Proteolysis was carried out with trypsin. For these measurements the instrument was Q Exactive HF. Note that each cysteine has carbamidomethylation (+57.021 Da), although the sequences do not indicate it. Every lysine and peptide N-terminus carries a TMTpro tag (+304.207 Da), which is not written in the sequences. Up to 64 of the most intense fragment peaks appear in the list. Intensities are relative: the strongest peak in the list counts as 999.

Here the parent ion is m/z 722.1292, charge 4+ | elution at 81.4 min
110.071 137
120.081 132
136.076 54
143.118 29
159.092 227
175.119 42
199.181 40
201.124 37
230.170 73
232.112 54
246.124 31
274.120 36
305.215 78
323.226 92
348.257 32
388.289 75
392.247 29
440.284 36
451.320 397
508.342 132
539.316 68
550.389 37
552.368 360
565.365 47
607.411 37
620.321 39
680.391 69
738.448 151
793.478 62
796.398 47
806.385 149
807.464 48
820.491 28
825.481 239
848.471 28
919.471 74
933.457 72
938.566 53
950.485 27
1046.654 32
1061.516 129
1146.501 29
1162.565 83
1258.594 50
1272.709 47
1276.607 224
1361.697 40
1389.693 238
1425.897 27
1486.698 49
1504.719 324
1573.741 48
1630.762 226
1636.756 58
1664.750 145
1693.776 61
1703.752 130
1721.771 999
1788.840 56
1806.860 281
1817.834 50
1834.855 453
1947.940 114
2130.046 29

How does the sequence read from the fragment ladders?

From precursor m/z 722.1292 and charge 4+, the neutral mass comes to 2884.488 Da.

From the C-terminus, the y series, with water plus one proton (19.018) as its origin:
y1 451.320: +432.302 = K(+304.21)
y2 552.368: +101.048 = T
y3 738.448: +186.080 = W
y4 825.481: +87.033 = S
y5 938.566: +113.085 = L/I
Remaining mass between the last y ion and MH+: 1946.93 = a gap of unknown composition

From a start of one proton (1.007), the b ions read from the N-terminal end:
b1 392.247: +391.240 = S with the terminal +304.21
b2 539.316: +147.069 = F
b4 796.398: +257.082 = possibly C(+57.02) + P, or E + Q
b5 933.457: +137.059 = H
b6 1061.516: +128.059 = Q
b7 1162.565: +101.049 = T
b8 1276.607: +114.042 = N
b9 1389.693: +113.086 = L/I
b10 1504.719: +115.026 = D
b11 1664.750: +160.031 = C(+57.02)
b12 1721.771: +57.021 = G
b13 1834.855: +113.084 = L/I
b14 1947.940: +113.085 = L/I

What the steps support is SF[257.082 Da]HQTNLDCGLLLSWTK; they leave the rest open. Read L as L or I.

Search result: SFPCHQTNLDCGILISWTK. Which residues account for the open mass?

257.082: PC(+57.02), 257.083 by calculation
The whole peptide comes to 2884.486 Da, against 2884.488 measured.

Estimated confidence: 99%
Peak labels: 1721.77 is b(12) | 1834.86 is b(13) | 451.32 is y(1) | 552.37 is y(2) | 1504.72 is b(10) | 1806.86 is a(13) | 825.48 is y(4) | 1389.69 is b(9) | 159.09 is immonium W | 1276.61 is b(8) | 738.45 is y(3) | 1664.75 is b(11) | 110.07 is immonium H | 120.08 is immonium F | 1703.75 is b(12)-H2O | 1061.52 is b(6) | 1947.94 is b(14) | 1162.57 is b(7) | 305.22 is whole tag | 933.46 is b(5) | 539.32 is b(2) | 1693.78 is a(12) | 1636.76 is a(11) | 938.57 is y(5) | 1817.83 is b(13)-NH3 | 1258.59 is b(8)-H2O | 1486.70 is b(10)-H2O | 807.46 is y(4)-H2O | 796.40 is b(4) | 1361.70 is a(9) | 201.12 is internal-IS | 274.12 is internal-SW | 246.12 is internal-SW-CO | 392.25 is b(1) | 2130.05 is b(16)-H2O